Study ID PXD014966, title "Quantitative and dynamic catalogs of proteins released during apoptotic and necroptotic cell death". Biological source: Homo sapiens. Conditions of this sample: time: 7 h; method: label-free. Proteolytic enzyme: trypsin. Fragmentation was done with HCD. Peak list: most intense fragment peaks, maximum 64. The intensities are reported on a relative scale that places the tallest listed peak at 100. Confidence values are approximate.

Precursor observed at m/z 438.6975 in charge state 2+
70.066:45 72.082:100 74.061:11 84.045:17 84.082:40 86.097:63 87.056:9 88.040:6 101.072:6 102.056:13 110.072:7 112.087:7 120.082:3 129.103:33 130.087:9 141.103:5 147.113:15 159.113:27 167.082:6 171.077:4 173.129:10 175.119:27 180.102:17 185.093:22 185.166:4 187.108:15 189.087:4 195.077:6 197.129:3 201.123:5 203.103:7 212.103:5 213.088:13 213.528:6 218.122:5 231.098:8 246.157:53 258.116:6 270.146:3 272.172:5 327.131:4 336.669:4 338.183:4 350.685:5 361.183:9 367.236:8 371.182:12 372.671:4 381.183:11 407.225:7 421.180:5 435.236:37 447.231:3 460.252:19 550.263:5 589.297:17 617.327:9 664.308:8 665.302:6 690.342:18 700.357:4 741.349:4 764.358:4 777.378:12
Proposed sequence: DPNDPYR
How sure: very high, 99%
PTMs: none
Molecular formula: C37H53N11O14
Theoretical neutral mass: 875.3773 Da
Explained intensity: 24%
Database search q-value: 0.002
Protein: AP-3 complex subunit delta-1 (AP3D1, O14617)
Position in protein: 794-800
Protein's organism: Homo sapiens
Observed mass: 875.380 Da
Order taken from the database: none
Peak labels:
ion	m/z
y(1)	175.119
y(2)	338.183
y(3)	435.236
y(4)	550.263
y(5)	664.308
y(6)++	381.183
b(2)	213.088
b(3)	327.131
y(6)-NH3++	372.671
b(2)-H2O	195.077
a(1)	88.040
a(2)	185.093
P immonium	70.066
N immonium	87.056
R-NH3 immonium	112.087
Apparently also in the isolation window: VSTEVDAR/2 at m/z 438.72, with b(2) 187.108, y(2) 246.157, y(3) 361.183, y(4) 460.252, y(5) 589.297, y(6) 690.342, y(7) 777.378